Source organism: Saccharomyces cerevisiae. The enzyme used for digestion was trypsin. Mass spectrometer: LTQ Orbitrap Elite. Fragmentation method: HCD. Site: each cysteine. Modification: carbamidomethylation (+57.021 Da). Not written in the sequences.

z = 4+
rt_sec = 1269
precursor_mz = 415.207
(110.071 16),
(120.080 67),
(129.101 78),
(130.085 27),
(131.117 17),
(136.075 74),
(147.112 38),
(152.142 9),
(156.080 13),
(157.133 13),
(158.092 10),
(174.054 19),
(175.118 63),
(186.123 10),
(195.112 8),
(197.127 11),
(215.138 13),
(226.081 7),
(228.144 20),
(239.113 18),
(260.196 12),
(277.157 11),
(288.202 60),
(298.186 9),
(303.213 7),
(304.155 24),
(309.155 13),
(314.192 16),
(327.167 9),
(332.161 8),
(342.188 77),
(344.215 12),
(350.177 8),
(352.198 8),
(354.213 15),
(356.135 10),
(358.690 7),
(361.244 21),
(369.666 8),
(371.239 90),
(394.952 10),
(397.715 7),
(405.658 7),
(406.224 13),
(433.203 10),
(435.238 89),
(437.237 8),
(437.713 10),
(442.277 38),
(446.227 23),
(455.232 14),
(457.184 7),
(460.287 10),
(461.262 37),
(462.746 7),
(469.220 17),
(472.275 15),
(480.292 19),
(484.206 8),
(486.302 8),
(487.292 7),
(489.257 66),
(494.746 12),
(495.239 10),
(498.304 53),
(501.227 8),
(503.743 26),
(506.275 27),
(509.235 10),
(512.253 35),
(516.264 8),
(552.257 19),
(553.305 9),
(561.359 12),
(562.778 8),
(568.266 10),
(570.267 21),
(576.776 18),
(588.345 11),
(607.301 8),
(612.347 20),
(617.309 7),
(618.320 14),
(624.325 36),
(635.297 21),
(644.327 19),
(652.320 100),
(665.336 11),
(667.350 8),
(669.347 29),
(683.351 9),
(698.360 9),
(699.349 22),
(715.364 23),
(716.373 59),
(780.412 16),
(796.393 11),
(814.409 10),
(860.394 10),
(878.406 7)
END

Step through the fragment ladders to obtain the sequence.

The neutral mass is 1656.799 Da for the 4+ precursor at m/z 415.207.

y ladder (C-terminus first), start = water + proton (19.018):
y1 175.118: +156.100 = R
y2 288.202: +113.084 = L/I
y3 435.238: +147.036 = M(+15.99)
y4 506.275: +71.037 = A
y? 878.406: +372.131 = a gap, not read here
How far from the last y ion to MH+? 779.40 = a gap, not read here

For the b series, read from the N-terminus and start from a proton (1.007):
b2 228.144: +227.137 = a mass that would fit A + R, or L/I + N, or Q + V
b3 342.188: +114.044 = N
b4 489.257: +147.069 = F
b5 652.320: +163.063 = Y
b6 780.412: +128.092 = K

The steps fix [gap 227.137]NFYK[gap 372.131]AM(ox)LR, where a mass stands for residues that they leave open. Mass does not tell L from I, so L stands for either.

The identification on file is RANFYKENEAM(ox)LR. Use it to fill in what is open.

227.137 Da is RA, whose residues add up to 227.138.
372.131 Da is ENE, whose residues add up to 372.128.
Its calculated mass is 1656.804 Da, and the precursor gives 1656.799.

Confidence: 99%
Peak labels: 120.080: Imm-F | 136.075: Imm-Y | 158.092: y1-NH3 | 175.118: y1 | 228.144: b2 | 288.202: y2 | 309.155: y5-H2O++ | 314.192: a3 | 332.161: int AM(ox)L | 342.188: b3 | 371.239: y3-CH4SO | 435.238: y3 | 442.277: y4-CH4SO | 446.227: b7-H2O++ | 455.232: b7++ | 461.262: a4 | 489.257: b4 | 494.746: y8-H2O++ | 495.239: b12+++ | 501.227: int KENE | 506.275: y4 | 512.253: b8++ | 568.266: b9-NH3++ | 576.776: b9++ | 617.309: y5-H2O | 624.325: a5 | 635.297: b5-NH3 | 652.320: b5 | 780.412: b6 | 814.409: y7-CH4SO | 860.394: y7-H2O | 878.406: y7